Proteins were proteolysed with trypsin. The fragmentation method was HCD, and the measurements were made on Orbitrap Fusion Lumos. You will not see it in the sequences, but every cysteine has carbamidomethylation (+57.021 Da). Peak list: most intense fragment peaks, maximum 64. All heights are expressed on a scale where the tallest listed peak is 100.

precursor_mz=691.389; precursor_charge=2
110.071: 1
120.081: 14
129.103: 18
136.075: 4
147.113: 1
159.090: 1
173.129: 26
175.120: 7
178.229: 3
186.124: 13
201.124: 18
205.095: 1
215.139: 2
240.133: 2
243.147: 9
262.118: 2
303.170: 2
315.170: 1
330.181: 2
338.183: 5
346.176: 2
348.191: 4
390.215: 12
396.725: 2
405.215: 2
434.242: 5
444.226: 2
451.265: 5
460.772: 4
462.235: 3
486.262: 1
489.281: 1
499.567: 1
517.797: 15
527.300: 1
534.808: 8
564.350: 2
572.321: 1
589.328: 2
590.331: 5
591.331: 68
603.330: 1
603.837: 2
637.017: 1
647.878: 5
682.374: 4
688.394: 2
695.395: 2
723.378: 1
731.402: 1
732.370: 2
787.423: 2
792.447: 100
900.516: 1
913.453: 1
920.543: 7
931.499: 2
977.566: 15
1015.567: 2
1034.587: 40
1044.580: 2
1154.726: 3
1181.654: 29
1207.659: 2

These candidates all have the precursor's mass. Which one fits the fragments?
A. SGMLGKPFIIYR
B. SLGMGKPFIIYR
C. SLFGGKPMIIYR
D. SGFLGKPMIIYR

C

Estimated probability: 0.99
What each peak is:
120.081: Imm-F
136.075: Imm-Y
173.129: a2
175.120: y1
186.124: int(GK)
201.124: b2
243.147: int(GGK)
262.118: int(FGG)
330.181: b3-H2O
338.183: y2
348.191: b3
390.215: int(FGGK)
396.725: y6 2+
405.215: b4
434.242: y3-NH3
444.226: b5-H2O
451.265: y3
460.772: y7 2+
462.235: b5
489.281: y8 2+
517.797: y9 2+
564.350: y4
572.321: b6-H2O
590.331: b6
591.331: y10 2+
647.878: y11 2+
682.374: p-H2O 2+
695.395: y5
792.447: y6
920.543: y7
931.499: b9
977.566: y8
1034.587: y9
1044.580: b10
1181.654: y10
1207.659: b11